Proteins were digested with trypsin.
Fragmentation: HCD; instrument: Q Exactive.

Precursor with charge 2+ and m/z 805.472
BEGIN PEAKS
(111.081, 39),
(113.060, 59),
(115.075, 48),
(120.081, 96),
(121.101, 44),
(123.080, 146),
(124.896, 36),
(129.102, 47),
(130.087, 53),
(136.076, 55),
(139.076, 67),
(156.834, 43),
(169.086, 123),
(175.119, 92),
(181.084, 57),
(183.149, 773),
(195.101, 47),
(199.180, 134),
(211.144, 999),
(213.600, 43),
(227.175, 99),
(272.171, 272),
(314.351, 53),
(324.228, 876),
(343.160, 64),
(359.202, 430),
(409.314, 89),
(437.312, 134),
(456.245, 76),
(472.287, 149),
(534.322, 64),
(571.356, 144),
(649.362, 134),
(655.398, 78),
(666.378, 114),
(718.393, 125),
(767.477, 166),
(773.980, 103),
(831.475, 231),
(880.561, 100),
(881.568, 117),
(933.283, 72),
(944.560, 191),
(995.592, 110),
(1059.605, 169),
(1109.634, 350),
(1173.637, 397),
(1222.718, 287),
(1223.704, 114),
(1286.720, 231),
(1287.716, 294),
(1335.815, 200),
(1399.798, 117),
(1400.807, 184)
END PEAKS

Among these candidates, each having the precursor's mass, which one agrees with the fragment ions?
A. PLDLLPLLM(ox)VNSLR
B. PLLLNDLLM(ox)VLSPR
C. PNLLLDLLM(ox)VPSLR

Selected: B, PLLLNDLLM(ox)VLSPR.

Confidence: very strong, 99%
Assigned peaks:
175.119,y1
183.149,a2
199.180,int LL-CO
211.144,b2
227.175,int LL
272.171,y2
324.228,b3
343.160,int LND
359.202,y3
409.314,a4
437.312,b4
456.245,int LLND
472.287,y4
571.356,y5
666.378,b6
718.393,y6
767.477,y7-CH4SO
831.475,y7
880.561,y8-CH4SO
944.560,y8
995.592,y9-CH4SO
1109.634,y10-CH4SO
1173.637,y10
1222.718,y11-CH4SO
1286.720,y11
1287.716,y11 M+1
1399.798,y12
1400.807,y12 M+1